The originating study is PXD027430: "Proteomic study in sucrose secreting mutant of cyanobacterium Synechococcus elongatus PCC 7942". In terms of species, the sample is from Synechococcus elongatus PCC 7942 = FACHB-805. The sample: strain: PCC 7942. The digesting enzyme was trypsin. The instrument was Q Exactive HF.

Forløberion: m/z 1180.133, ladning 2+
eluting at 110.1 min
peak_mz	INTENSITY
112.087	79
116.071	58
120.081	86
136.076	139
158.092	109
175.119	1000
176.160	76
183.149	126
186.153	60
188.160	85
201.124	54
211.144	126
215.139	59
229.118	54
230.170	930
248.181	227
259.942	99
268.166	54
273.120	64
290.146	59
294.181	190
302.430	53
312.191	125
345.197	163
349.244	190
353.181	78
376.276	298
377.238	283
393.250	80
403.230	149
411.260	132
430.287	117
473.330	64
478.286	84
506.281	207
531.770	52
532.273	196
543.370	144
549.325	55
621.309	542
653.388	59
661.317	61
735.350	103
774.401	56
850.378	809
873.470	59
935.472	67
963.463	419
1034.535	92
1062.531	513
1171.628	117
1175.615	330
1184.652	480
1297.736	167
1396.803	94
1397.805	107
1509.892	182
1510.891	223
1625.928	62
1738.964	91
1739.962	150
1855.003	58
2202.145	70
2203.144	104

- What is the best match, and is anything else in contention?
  {"(tmt)-FEDNDLVIPITVIEEIDR": "high, 99%"}

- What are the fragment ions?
  y1 at 175.119; cleaved tag at 230.170; b5 at 850.378; b3 at 621.309; b7 at 1062.531; y10 at 1184.652; b6 at 963.463; b8 at 1175.615; b1 at 377.238; y13 13C at 1510.891; b2 at 506.281; y4 at 532.273; a1 at 349.244; int(PIT-18) at 294.181; y13 at 1509.892; y11 at 1297.736; y15 13C at 1739.962; y3 at 403.230; int(PITV) at 411.260; int(IP-28) at 183.149; int(IP) at 211.144; int(PIT) at 312.191; precursor-17^2 at 1171.628; y1-17 at 158.092; y12 13C at 1397.805; b4 at 735.350; y12 at 1396.803; a7 at 1034.535; y15 at 1738.964; immonium F at 120.081; a2 at 478.286; immonium R-17 at 112.087; a6 at 935.472; y2-17 at 273.120; y5 at 661.317; int(IT) at 215.139; int(PITVIE) at 653.388; y7 at 873.470; y2 at 290.146; y6 at 774.401; int(TV) at 201.124; int(DL) at 229.118

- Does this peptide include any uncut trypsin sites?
  Missed cleavages: none.

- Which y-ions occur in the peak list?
  y1, y2, y3, y4, y5, y6, y7, y10, y11, y12, y13 and y15.

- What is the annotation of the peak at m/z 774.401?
  m/z 774.401 represents y6, namely the last 6 residues (IEEIDR), charge 1+.